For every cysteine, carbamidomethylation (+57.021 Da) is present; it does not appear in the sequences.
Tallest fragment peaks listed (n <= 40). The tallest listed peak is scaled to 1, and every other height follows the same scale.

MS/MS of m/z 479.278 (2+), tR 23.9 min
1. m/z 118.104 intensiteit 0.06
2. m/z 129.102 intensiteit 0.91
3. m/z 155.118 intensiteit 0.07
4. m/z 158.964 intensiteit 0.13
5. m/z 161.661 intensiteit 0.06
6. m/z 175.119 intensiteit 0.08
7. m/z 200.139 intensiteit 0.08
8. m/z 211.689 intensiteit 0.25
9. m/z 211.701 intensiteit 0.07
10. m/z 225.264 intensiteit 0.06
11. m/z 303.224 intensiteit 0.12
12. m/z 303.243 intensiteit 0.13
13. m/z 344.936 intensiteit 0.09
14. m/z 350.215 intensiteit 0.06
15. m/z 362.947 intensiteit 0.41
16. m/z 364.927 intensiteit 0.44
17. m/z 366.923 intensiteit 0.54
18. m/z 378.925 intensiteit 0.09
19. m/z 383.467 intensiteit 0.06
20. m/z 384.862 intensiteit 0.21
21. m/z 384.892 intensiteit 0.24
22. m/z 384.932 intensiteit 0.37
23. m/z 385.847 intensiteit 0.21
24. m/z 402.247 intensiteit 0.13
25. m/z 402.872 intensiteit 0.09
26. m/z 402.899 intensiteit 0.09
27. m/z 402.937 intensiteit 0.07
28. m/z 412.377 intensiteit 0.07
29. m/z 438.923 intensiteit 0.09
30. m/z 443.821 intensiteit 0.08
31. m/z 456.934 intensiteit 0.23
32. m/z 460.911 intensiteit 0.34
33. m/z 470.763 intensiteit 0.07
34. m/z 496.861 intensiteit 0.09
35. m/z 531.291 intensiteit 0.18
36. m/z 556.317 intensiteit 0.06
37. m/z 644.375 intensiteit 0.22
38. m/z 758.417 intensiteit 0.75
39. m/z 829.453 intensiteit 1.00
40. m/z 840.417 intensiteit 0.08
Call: KANIEINR [99%]
Elemental formula: C40H72N14O13; Theoretical neutral mass: 956.5403 Da; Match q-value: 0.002; Species: Synechocystis sp.
Interpreted peaks: y7 829.45, y6 758.42, y5 644.38, y4 531.29, y3 402.25, y1 175.12, b2 200.14, precursor-NH3++ 470.76

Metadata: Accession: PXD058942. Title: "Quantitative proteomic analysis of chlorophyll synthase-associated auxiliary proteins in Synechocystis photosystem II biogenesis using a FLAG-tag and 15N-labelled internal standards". The origin of the sample is Synechocystis sp. PCC 6803. Recorded for this sample: strain: FLAG-ChlG/ΔchlG/ΔhliC; genotype: FLAG-tagged ChlG, chlG deletion, hliC knockout; material: thylakoid membranes; treatment: high light (300 µmol photons m-2 s-1); time: 2 h high light; medium: BG11; extract: anti-FLAG pulldown of FLAG-ChlG complexes. Protease for the digest: trypsin. Spectra from Q Exactive HF.